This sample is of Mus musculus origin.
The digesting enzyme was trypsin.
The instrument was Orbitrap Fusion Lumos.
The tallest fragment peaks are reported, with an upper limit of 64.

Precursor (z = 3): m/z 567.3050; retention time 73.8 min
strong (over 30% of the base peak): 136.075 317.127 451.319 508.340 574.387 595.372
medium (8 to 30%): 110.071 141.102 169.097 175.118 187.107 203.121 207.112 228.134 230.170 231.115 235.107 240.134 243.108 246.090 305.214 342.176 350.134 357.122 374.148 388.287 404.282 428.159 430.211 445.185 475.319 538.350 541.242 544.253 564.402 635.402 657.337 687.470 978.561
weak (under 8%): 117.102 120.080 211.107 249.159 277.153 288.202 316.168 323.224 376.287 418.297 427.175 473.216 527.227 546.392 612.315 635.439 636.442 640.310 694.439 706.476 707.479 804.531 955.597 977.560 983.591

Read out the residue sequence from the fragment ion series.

The precursor, m/z 567.3050 with charge state 3+, has neutral mass 1698.893 Da.

The y-ion series, read from the C-terminus, with a start of 19.018 (water plus a proton):
y1 451.319: +432.301 = K(+304.21)
y2 508.340: +57.021 = G
y3 595.372: +87.032 = S
y4 694.439: +99.067 = V
Last y ion to whole peptide (MH+): 1005.46 = unidentified residues

b series, read from the N-terminus, starting from a proton (1.007):
b2 228.134: +227.127 = maybe A + R, or L/I + N, or Q + V; order not shown
b3 342.176: +114.042 = N
b4 473.216: +131.040 = M
b5 544.253: +71.037 = A
b6 657.337: +113.084 = L/I

Joining the ladders at b 657.337 and y 694.439: 349.13 = maybe W + Y; order not shown

So far the sequence reads [227.127]NMAL[349.13]VSGK[TMTpro], with masses in place of the unread parts. L is written for L/I.

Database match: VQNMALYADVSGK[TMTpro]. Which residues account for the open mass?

Gap 227.127 -> VQ (227.127)
Gap 349.13 -> YAD (349.127)
The peptide's calculated mass is 1698.894 Da.

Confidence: 99%
Assigned peaks:
- 451.319: y1
- 508.340: y2
- 595.372: y3
- 694.439: y4
- 228.134: b2
- 342.176: b3
- 473.216: b4
- 544.253: b5
- 657.337: b6
- 211.107: b2-NH3
- 527.227: b5-NH3
- 640.310: b6-NH3
- 169.097: VS-H2O internal
- 187.107: VS internal
- 207.112: YA-CO internal
- 235.107: YA internal
- 243.108: QN internal
- 246.090: NM internal
- 249.159: LY-CO internal
- 277.153: LY internal
- 316.168: MAL internal
- 317.127: NMA internal
- 350.134: YAD internal
- 374.148: QNM internal
- 430.211: NMAL internal
- 445.185: QNMA internal
- 136.075: imm(Y)
- 305.214: cleaved tag